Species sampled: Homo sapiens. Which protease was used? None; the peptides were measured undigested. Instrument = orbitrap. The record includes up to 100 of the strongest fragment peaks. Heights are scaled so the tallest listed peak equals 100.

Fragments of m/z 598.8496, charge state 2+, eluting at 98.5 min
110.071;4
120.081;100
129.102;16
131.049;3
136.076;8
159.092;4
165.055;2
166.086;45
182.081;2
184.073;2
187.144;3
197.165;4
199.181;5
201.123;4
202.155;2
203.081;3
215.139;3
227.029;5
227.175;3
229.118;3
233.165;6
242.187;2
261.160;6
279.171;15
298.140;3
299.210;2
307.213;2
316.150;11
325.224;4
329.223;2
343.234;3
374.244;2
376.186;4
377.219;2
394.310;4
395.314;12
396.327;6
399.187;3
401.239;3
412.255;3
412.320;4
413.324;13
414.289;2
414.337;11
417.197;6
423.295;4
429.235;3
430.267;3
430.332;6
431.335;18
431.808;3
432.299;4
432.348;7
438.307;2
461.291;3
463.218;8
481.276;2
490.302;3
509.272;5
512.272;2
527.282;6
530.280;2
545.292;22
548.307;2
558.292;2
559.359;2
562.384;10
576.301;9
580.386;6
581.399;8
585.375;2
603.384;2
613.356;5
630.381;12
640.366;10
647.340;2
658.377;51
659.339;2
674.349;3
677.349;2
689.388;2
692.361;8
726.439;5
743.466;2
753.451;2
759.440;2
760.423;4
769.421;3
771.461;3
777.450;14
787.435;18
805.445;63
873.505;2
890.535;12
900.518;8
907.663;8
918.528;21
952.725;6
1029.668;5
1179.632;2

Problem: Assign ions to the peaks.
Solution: 120.081 imm F, 805.445 b7, 658.377 b6, 166.086 y1, 545.292 b5, 918.528 b8, 787.435 b7-H2O, 279.171 y2, 777.450 a7, 890.535 a8, 630.381 a6, 316.150 int. LSD, 640.366 b6-H2O, 463.218 int. SDIF, 900.518 b8-H2O, 417.197 int. TLSD, 527.282 b5-H2O, 261.160 y2-H2O, 199.181 int. LL-CO, 376.186 int. DIF, 325.224 b3-H2O, 201.123 int. LS, 227.175 int. LL, 215.139 int. TL, 343.234 b3, 187.144 int. TL-CO, 298.140 int. LSD-H2O, 429.235 int. LSDI, 412.255 b4-H2O, 229.118 int. DI, 430.267 b4, 374.244 y3-H2O, 202.155 a2

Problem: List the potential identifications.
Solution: KTLSDIFLLF
Chance of being right: 99%
Next best: -

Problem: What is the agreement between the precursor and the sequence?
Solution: By calculation the m/z is 598.8499, which means an error of -0.5 ppm.